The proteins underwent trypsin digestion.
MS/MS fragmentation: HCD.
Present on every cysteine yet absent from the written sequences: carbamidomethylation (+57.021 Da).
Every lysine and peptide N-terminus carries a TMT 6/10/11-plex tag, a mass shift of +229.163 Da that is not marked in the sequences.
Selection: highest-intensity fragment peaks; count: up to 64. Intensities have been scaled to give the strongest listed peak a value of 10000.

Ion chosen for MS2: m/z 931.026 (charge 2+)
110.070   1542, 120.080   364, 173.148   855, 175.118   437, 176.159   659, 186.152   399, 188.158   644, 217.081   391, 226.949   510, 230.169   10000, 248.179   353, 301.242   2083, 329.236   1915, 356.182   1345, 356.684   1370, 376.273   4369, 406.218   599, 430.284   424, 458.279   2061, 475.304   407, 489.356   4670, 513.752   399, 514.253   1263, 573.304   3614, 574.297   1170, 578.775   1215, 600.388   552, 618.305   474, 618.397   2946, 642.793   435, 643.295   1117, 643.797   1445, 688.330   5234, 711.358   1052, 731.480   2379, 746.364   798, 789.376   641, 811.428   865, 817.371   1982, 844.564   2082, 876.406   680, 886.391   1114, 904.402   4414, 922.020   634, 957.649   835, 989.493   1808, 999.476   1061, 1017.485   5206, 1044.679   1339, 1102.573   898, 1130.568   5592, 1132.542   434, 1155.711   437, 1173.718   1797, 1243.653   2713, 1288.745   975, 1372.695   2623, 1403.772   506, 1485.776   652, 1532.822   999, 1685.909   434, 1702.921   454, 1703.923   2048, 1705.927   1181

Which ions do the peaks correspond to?
217.081  int. ES
230.169  tag ion
301.242  a(1)
329.236  b(1)
376.273  y(1)
430.284  a(2)
458.279  b(2)
489.356  y(2)
573.304  b(3)
600.388  y(3)-H2O
618.397  y(3)
688.330  b(4)
731.480  y(4)
789.376  a(5)
817.371  b(5)
844.564  y(5)
876.406  a(6)
886.391  b(6)-H2O
904.402  b(6)
922.020  p-H2O²⁺
957.649  y(6)
989.493  a(7)
999.476  b(7)-H2O
1017.485  b(7)
1044.679  y(7)
1102.573  a(8)
1130.568  b(8)
1155.711  y(8)-H2O
1173.718  y(8)
1243.653  b(9)
1288.745  y(9)
1372.695  b(10)
1403.772  y(10)
1485.776  b(11)
1532.822  y(11)

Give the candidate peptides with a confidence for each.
{"VEDDESLLLELK": "secure, 99%"}

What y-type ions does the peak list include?
y1, y2, y3, y4, y5, y6, y7, y8, y9, y10 and y11.

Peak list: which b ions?
b1, b2, b3, b4, b5, b6, b7, b8, b9, b10 and b11.

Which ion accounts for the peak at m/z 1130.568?
mz=1130.568; ion=b(8); description=the first 8 residues (VEDDESLL), charge 1+